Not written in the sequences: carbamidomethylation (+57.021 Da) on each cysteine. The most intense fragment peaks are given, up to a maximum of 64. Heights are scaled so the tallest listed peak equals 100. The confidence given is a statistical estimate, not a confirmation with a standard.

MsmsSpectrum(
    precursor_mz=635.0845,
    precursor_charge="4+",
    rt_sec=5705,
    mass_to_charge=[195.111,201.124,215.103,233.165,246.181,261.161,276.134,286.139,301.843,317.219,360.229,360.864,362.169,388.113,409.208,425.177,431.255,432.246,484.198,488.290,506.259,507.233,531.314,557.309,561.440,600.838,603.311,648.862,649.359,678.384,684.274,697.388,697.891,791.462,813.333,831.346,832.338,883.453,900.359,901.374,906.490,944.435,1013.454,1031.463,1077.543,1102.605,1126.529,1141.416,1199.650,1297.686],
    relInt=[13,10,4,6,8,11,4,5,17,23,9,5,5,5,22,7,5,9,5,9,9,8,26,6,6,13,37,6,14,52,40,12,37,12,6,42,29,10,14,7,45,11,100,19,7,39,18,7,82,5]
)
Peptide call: MQHSAEFISIPPPPVDLFVDAVK
Match confidence: high
Formula: C118H181N27O33S; Mass error: +2.1 ppm; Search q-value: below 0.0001; Organism: Sordaria macrospora
Peak annotations: int PP at 195.111 | int IS at 201.124 | int VD at 215.103 | int FI-CO at 233.165 | y2 at 246.181 | int FI at 261.161 | int VDA at 286.139 | y3 at 317.219 | int LFV at 360.229 | int FVD at 362.169 | int PPVD at 409.208 | int HSAE at 425.177 | y4 at 432.246 | b4 at 484.198 | int PPPPV at 488.290 | int PPPVD at 506.259 | b9-H2O++ at 507.233 | y5 at 531.314 | int PPPPVD at 603.311 | y12++ at 648.862 | y6 at 678.384 | b6 at 684.274 | y13++ at 697.388 | y7 at 791.462 | b7-H2O at 813.333 | b7 at 831.346 | y8 at 906.490 | b8 at 944.435 | b9-H2O at 1013.454 | b9 at 1031.463 | y10 at 1102.605 | b10-H2O at 1126.529 | y11 at 1199.650

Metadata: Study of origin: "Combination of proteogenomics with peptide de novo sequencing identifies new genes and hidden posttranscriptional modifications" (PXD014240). Sample from Sordaria macrospora. Digestion was done with trypsin.